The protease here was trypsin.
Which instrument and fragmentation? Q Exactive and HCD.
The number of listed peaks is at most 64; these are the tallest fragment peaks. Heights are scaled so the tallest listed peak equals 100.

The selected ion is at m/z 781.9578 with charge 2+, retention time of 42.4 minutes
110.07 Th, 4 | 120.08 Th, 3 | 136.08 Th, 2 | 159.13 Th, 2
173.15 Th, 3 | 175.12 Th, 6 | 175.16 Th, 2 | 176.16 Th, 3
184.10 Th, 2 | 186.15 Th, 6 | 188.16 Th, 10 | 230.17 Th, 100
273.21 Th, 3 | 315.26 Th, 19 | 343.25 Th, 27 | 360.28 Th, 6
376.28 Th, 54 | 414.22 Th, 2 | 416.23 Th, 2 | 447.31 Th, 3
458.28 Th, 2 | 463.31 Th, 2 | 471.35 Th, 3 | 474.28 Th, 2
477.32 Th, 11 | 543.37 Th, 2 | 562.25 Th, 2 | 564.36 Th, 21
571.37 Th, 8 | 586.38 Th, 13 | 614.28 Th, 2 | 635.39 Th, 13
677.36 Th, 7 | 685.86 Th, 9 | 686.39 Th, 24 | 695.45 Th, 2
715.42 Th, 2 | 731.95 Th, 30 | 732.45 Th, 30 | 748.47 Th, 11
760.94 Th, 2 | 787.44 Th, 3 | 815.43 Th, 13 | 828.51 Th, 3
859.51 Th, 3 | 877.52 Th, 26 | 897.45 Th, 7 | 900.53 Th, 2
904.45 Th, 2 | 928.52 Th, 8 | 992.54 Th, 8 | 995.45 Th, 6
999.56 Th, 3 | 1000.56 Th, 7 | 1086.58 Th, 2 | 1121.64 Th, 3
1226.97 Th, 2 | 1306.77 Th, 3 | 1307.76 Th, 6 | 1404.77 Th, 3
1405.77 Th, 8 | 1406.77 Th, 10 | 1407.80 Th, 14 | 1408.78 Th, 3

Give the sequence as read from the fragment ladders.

The neutral mass is 1561.901 Da for the 2+ precursor at m/z 781.9578.

y-ion series, C-terminus onward, starting at 19.018 (water plus a proton):
y1 376.28: +357.26 = K(+229.16)
y2 477.32: +101.04 = T
y3 564.36: +87.04 = S
y4 635.39: +71.03 = A
y5 748.47: +113.08 = L/I
y6 877.52: +129.05 = E
y7 992.54: +115.02 = D
From the last y ion up to MH+: 570.37 = residues left unassigned

b-ion series, N-terminus onward, starting at 1.007 (a proton):
b1 343.25: +342.24 = L/I with the terminal +229.16
b? 571.37: +228.12 = perhaps D + L/I, or E + V (order unknown)
b? 686.39: +115.02 = D
b? 815.43: +129.04 = E
b? 928.52: +113.09 = L/I
b? 999.56: +71.04 = A
b? 1086.58: +87.02 = S
Gap between the last b ion and the whole peptide (MH+, less water): 458.32 = perhaps K(+229.16) + T (order unknown)

Partial sequence: (+229.16)-L[228.12]DELASTK(+229.16). L stands for leucine or isoleucine, which have the same mass.

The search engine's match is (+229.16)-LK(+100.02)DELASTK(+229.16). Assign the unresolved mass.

228.12: K(+100.02), 228.111 by calculation
Calculated mass 1561.897 Da; observed 1561.901 Da.

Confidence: 0.90
Assignments: 376.28 y1 +K(+229.16), 477.32 y2 +T, 564.36 y3 +S, 635.39 y4 +A, 748.47 y5 +L, 877.52 y6 +E, 992.54 y7 +D, 343.25 b1 +(+229.16)-L, 571.37 b2 +K(+100.02), 686.39 b3 +D, 815.43 b4 +E, 928.52 b5 +L, 999.56 b6 +A, 1086.58 b7 +S, 859.51 y6-H2O, 315.26 a1, 543.37 a2, 787.44 a4, 900.53 a5, 230.17 whole tag